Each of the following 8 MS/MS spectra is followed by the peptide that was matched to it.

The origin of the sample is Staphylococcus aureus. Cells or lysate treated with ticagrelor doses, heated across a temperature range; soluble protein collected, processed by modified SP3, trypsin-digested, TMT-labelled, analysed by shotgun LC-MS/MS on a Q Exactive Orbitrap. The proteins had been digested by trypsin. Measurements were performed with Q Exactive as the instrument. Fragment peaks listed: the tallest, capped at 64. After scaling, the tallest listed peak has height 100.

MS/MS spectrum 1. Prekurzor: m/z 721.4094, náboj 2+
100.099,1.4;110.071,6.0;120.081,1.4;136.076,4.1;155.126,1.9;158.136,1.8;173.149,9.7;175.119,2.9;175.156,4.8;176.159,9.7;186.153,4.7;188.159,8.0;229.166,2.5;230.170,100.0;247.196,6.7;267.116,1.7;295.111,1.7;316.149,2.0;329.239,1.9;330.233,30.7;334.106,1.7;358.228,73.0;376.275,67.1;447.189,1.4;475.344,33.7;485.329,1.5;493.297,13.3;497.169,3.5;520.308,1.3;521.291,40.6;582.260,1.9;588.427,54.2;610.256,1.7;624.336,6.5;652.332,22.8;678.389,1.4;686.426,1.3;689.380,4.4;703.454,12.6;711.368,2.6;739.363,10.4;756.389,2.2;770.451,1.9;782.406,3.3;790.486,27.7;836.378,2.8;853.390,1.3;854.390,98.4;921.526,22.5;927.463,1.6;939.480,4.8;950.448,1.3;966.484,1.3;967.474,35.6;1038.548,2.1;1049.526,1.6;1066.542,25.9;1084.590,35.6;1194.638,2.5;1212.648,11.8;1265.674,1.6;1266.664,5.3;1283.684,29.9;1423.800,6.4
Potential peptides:
1) (tmt)-QYMSDIVK(tmt) (99%)
Calculated monoisotopic mass: 1440.8052 Da; Error: -0.7 ppm; Residues the ladder does not order: none
Ion assignments: 136.08 (immonium Y), 230.17 (whole tag), 267.12 (internal-YM-CO), 295.11 (internal-YM), 316.15 (internal-SDI), 330.23 (a1), 334.11 (internal-MSD), 358.23 (b1), 376.28 (y1), 447.19 (internal-MSDI), 475.34 (y2), 493.30 (a2), 497.17 (internal-YMSD), 521.29 (b2), 588.43 (y3), 624.34 (a3), 652.33 (b3), 686.43 (y4-NH3), 703.45 (y4), 711.37 (a4), 739.36 (b4), 790.49 (y5), 836.38 (b5-H2O), 854.39 (b5), 921.53 (y6), 939.48 (a6), 950.45 (b6-NH3), 967.47 (b6), 1038.55 (a7), 1066.54 (b7), 1084.59 (y7)

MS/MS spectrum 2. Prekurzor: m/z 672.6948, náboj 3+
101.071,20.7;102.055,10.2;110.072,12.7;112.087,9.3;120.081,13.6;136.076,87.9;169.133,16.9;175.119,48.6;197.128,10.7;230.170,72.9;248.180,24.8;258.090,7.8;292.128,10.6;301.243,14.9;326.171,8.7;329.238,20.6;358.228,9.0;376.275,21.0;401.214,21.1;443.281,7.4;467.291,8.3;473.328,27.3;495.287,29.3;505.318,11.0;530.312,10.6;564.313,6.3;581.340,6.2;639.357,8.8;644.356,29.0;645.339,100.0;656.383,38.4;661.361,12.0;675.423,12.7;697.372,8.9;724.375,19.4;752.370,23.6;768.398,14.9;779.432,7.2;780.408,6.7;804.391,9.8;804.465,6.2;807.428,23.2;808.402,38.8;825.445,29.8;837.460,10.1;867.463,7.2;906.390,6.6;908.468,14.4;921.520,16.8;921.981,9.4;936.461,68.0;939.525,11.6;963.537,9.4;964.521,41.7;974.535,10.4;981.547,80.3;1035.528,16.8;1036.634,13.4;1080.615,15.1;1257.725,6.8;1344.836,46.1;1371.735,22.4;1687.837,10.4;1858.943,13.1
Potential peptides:
1) (tmt)-VGGSNYQVPVEVRPER picked at isotope +1 (90%)
Calculated monoisotopic mass: 2014.0799 Da; Residues the ladder does not order: Y6-Q7, P9-E11, V12-R13, P14-E15
Ion assignments: 101.07 (immonium Q), 102.06 (immonium E), 112.09 (immonium R-NH3), 136.08 (immonium Y), 175.12 (y1), 230.17 (whole tag), 301.24 (a1), 326.17 (internal-PVE), 329.24 (b1), 401.21 (y3), 443.28 (b3), 530.31 (b4), 581.34 (internal-PVEVR), 639.36 (y5-NH3), 644.36 (b5), 656.38 (y5), 768.40 (y6-NH3), 867.46 (y7-NH3), 963.54 (y8-H2O), 964.52 (y8-NH3), 981.55 (y8), 1080.62 (y9), 1371.74 (y11)

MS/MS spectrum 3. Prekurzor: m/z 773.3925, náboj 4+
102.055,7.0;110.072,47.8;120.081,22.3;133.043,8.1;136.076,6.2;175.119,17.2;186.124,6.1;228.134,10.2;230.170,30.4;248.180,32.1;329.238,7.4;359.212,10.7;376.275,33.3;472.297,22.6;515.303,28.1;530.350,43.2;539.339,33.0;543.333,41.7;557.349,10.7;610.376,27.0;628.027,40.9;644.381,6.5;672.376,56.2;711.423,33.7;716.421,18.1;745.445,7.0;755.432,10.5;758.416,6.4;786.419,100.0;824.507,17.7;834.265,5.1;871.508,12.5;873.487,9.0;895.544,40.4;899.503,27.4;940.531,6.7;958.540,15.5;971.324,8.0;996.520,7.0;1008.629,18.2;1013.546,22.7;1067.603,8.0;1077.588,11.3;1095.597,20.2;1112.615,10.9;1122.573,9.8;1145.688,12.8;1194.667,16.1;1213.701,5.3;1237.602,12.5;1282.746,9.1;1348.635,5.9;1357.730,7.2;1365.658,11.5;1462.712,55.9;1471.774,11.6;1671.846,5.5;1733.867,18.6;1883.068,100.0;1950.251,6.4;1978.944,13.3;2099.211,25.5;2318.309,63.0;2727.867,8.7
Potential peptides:
1) (tmt)-ELAENLNVC(cam)FNC(cam)DHHIALTAYK(tmt) (99%)
Calculated monoisotopic mass: 3089.5469 Da; Error: -1.9 ppm; Species: Staphylococcus aureus; Residues the ladder does not order: C9-F10, N11-D13
Ion assignments: 102.06 (immonium E), 110.07 (immonium H), 120.08 (immonium F), 133.04 (immonium C(cam)), 136.08 (immonium Y), 228.13 (internal-NL), 230.17 (whole tag), 359.21 (b1), 376.28 (y1), 472.30 (b2), 539.34 (y2), 543.33 (b3), 610.38 (y3), 644.38 (a4), 672.38 (b4), 711.42 (y4), 786.42 (b5), 824.51 (y5), 871.51 (a6), 895.54 (y6), 899.50 (b6), 996.52 (b7-NH3), 1008.63 (y7), 1013.55 (b7), 1095.60 (b8-NH3), 1112.62 (b8), 1145.69 (y8), 1282.75 (y9), 1671.85 (y12), 1978.94 (y14)

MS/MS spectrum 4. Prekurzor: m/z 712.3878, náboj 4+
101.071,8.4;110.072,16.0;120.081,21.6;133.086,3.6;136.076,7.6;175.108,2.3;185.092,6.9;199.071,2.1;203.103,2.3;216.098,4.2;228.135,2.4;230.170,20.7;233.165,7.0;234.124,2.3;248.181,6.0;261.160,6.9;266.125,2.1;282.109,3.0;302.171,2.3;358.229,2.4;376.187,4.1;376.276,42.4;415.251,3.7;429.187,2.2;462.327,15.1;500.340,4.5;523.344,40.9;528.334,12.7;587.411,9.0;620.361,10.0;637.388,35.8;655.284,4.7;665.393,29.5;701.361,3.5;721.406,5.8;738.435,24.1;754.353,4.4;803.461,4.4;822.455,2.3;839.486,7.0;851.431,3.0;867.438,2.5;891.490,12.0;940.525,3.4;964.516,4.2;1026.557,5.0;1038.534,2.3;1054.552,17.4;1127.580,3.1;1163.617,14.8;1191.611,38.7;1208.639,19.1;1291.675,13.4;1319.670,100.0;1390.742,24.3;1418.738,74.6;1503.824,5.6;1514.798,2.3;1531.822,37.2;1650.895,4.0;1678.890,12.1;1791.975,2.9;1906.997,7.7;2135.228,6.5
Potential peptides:
1) (tmt)-QGIHPEYHQVIFLDTTTNFK(tmt) (99%)
Calculated monoisotopic mass: 2845.5169 Da; Error: +1.8 ppm; Species: Staphylococcus aureus; Residues the ladder does not order: P5-E6
Ion assignments: 101.07 (immonium Q), 110.07 (immonium H), 120.08 (immonium F), 136.08 (immonium Y), 175.11 (internal-TT-CO), 185.09 (internal-TT-H2O), 203.10 (internal-TT), 216.10 (internal-TN), 228.14 (internal-QV), 230.17 (whole tag), 233.17 (internal-IF-CO), 261.16 (internal-IF), 266.13 (internal-HQ), 358.23 (b1), 376.19 (internal-FLD), 376.28 (y1), 415.25 (b2), 429.19 (internal-YHQ), 500.34 (a3), 523.34 (y2), 528.33 (b3), 620.36 (y3-NH3), 637.39 (y3), 655.28 (internal-PEYHQ), 665.39 (b4), 701.36 (b10-NH3++), 721.41 (y4-NH3), 738.44 (y4), 754.35 (internal-PEYHQV), 822.46 (y5-NH3), 839.49 (y5), 891.49 (b6), 940.53 (y6), 1026.56 (a7), 1038.53 (y7-NH3), 1054.55 (b7), 1163.62 (a8), 1191.61 (b8), 1291.68 (a9), 1319.67 (b9), 1390.74 (a10), 1418.74 (b10), 1503.82 (a11), 1514.80 (b11-NH3), 1531.82 (b11), 1650.90 (a12), 1678.89 (b12), 1791.98 (b13), 1907.00 (b14)

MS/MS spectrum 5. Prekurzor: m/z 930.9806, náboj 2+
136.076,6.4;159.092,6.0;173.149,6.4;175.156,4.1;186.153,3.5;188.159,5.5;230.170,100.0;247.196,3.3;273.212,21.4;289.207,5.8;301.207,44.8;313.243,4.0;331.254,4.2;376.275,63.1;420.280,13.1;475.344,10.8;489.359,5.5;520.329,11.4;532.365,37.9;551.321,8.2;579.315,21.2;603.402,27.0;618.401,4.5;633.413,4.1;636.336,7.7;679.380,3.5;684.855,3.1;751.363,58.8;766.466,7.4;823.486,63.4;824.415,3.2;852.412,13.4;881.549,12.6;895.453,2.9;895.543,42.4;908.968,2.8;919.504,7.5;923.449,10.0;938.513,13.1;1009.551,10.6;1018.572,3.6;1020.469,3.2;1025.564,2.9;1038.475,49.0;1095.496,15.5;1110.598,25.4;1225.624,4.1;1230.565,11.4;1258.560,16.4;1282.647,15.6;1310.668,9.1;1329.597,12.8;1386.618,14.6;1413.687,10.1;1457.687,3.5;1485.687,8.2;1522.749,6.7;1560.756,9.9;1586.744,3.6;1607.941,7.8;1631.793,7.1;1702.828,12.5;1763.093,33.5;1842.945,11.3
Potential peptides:
1) (tmt)-AFMGDTADGYAGVK(tmt) (99%)
Calculated monoisotopic mass: 1859.9493 Da; Error: -1.4 ppm; Residues the ladder does not order: none
Ion assignments: 136.08 (immonium Y), 230.17 (whole tag), 273.21 (a1), 301.21 (b1), 376.28 (y1), 420.28 (a2), 475.34 (y2), 532.37 (y3), 551.32 (a3), 579.32 (b3), 603.40 (y4), 636.34 (b4), 751.36 (b5), 766.47 (y5), 823.49 (y6), 824.42 (a6), 852.41 (b6), 895.45 (a7), 923.45 (b7), 938.51 (y7), 1009.55 (y8), 1020.47 (b8-H2O), 1038.48 (b8), 1095.50 (b9), 1110.60 (y9), 1225.62 (y10), 1230.57 (a10), 1258.56 (b10), 1282.65 (y11), 1329.60 (b11), 1386.62 (b12), 1413.69 (y12), 1457.69 (a13), 1485.69 (b13), 1560.76 (y13)

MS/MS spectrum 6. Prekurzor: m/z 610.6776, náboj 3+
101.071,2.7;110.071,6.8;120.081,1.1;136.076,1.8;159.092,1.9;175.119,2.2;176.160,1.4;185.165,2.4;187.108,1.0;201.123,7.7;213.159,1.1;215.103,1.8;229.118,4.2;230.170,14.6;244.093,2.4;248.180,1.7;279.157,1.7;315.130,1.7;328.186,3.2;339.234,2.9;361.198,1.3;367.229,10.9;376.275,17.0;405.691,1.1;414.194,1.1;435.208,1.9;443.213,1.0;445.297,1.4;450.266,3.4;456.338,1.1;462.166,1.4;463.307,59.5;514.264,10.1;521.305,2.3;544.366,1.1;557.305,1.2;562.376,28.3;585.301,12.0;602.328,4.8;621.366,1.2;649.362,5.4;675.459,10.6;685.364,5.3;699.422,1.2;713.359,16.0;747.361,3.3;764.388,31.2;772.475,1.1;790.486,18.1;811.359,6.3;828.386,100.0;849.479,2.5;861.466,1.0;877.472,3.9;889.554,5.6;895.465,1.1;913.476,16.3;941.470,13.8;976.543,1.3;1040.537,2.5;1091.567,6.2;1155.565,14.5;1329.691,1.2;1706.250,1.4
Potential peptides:
1) (tmt)-HM(ox)AQDIVDLVSK(tmt) (99%)
Calculated monoisotopic mass: 1829.0123 Da; Error: -0.7 ppm; Species: Staphylococcus aureus; Residues the ladder does not order: none
Ion assignments: 101.07 (immonium Q), 110.07 (immonium H), 185.17 (internal-IV-CO), 187.11 (internal-VS), 201.12 (internal-DI-CO), 213.16 (internal-IV), 215.10 (internal-VD), 229.12 (internal-DI), 230.17 (whole tag), 244.09 (internal-QD), 315.13 (internal-AQD), 328.19 (internal-DIV), 339.23 (a1), 367.23 (b1), 376.28 (y1), 405.69 (b5-H2O++), 443.21 (internal-DIVD), 445.30 (y2-H2O), 450.27 (b2-CH4SO), 462.17 (internal-M(ox)AQD), 463.31 (y2), 514.26 (b2), 521.31 (b3-CH4SO), 544.37 (y3-H2O), 557.31 (a3), 562.38 (y3), 585.30 (b3), 649.36 (b4-CH4SO), 675.46 (y4), 685.36 (a4), 713.36 (b4), 764.39 (b5-CH4SO), 772.48 (y5-H2O), 790.49 (y5), 811.36 (b5-NH3), 828.39 (b5), 877.47 (b6-CH4SO), 889.55 (y6), 913.48 (a6), 941.47 (b6), 976.54 (b7-CH4SO), 1040.54 (b7), 1091.57 (b8-CH4SO), 1155.57 (b8)

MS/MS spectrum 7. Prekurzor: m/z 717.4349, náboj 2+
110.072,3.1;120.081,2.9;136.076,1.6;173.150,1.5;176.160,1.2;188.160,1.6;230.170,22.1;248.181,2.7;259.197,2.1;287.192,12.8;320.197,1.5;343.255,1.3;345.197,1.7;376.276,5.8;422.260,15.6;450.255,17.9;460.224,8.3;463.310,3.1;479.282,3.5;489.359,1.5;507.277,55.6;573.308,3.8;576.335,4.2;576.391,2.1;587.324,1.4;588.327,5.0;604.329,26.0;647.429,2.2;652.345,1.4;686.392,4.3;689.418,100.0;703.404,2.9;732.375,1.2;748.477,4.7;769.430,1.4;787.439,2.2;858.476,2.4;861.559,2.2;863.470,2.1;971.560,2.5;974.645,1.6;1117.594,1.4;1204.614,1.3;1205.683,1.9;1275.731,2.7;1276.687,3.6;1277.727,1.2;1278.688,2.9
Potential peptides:
1) (tmt)-DDLITALSK(tmt) (90%)
Calculated monoisotopic mass: 1432.8543 Da; Error: +0.7 ppm; Residues the ladder does not order: none
Ion assignments: 230.17 (whole tag), 345.20 (b1), 376.28 (y1), 460.22 (b2), 463.31 (y2), 573.31 (b3), 576.39 (y3), 647.43 (y4), 686.39 (b4), 748.48 (y5), 769.43 (b5-H2O), 787.44 (b5), 858.48 (b6), 861.56 (y6), 971.56 (b7), 974.65 (y7)

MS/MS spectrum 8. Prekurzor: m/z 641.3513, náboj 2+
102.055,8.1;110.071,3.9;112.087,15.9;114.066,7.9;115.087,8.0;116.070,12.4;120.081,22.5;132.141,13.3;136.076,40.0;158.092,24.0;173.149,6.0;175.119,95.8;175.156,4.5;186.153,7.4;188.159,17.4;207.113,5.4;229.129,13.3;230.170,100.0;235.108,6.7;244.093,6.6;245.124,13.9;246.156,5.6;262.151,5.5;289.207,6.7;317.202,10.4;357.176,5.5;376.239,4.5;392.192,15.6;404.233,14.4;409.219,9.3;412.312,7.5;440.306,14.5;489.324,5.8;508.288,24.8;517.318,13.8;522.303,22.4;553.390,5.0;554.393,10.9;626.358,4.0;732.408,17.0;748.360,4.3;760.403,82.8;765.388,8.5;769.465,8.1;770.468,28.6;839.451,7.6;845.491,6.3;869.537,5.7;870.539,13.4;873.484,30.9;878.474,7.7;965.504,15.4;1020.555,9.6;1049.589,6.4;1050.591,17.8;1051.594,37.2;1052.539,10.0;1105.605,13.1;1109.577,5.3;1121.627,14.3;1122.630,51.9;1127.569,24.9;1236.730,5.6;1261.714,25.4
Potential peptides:
1) (tmt)-SSINEIFSR (99%)
Calculated monoisotopic mass: 1280.6928 Da; Error: -3.7 ppm; Species: Staphylococcus aureus; Residues the ladder does not order: N4-E5
Ion assignments: 102.06 (immonium E), 112.09 (immonium R-NH3), 120.08 (immonium F), 158.09 (y1-NH3), 175.12 (y1), 230.17 (whole tag), 245.12 (y2-NH3), 262.15 (y2), 289.21 (a1), 317.20 (b1), 357.18 (internal-INE), 376.24 (a2), 392.19 (y3-NH3), 404.23 (b2), 409.22 (y3), 489.32 (a3), 517.32 (b3), 522.30 (y4), 732.41 (a5), 748.36 (y6-NH3), 760.40 (b5), 765.39 (y6), 845.49 (a6), 873.48 (b6), 878.47 (y7), 965.50 (y8), 1020.56 (b7)